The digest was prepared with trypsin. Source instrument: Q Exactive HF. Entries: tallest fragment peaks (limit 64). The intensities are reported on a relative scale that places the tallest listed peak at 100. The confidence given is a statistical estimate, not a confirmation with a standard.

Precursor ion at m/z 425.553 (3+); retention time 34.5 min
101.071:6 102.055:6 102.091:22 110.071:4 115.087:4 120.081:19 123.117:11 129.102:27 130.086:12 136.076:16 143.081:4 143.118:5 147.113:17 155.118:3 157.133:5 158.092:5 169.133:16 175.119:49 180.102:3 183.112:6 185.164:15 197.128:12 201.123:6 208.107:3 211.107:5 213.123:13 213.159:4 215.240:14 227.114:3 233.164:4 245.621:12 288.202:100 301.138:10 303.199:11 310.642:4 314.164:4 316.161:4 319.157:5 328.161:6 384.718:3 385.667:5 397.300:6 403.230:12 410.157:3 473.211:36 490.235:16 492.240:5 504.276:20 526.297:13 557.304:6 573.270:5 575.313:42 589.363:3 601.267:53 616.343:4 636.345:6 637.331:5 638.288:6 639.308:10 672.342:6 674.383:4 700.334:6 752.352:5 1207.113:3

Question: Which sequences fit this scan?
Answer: SRNDQVATDIR 0.99

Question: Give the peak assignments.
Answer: 175.119 (y1) | 288.202 (y2) | 403.230 (y3) | 504.276 (y4) | 575.313 (y5) | 674.383 (y6) | 473.211 (b4) | 601.267 (b5) | 301.138 (b5^2) | 700.334 (b6) | 158.092 (y1-17) | 557.304 (y5-18) | 227.114 (b2-17) | 573.270 (a5) | 672.342 (a6) | 101.071 (imm Q)